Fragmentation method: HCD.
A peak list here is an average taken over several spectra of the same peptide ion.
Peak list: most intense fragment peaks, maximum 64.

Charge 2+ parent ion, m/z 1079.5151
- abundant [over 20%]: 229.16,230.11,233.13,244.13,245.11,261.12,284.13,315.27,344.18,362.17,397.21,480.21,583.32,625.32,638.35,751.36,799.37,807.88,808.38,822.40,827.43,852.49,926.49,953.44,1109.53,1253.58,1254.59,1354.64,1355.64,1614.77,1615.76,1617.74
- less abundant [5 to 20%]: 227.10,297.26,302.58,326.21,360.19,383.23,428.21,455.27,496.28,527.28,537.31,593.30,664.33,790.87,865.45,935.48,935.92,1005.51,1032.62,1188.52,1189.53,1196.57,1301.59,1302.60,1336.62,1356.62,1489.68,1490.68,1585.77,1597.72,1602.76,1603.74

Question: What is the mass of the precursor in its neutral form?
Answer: Applying (m/z − 1.00728) × 2 yields 2157.016 Da.

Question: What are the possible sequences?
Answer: ELMGLPYTGSGVMASALSMDK [99%]

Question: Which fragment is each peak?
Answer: 1615.76 is y(16) iso1; 1614.77 is y(16); 808.38 is y(16)(2+) iso1; 244.13 is y(2)-18; 1355.64 is y(14) iso1; 953.44 is y(9); 480.21 is y(4); 245.11 is y(2)-17; 1354.64 is y(14); 1254.59 is y(13) iso1; 230.11 is int ASA; 807.88 is y(16)(2+); 1253.58 is y(13); 1109.53 is y(11); 799.37 is y(16)-17(2+); 362.17 is int PYT; 822.40 is y(8); 751.36 is y(7); 593.30 is y(5); 1196.57 is y(12); 1336.62 is b(13); 664.33 is y(6); 1597.72 is y(16)-17

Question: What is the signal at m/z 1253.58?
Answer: m/z 1253.58 is assigned as y(13), that is, the last 13 residues (GSGVMASALSMDK), charge 1+.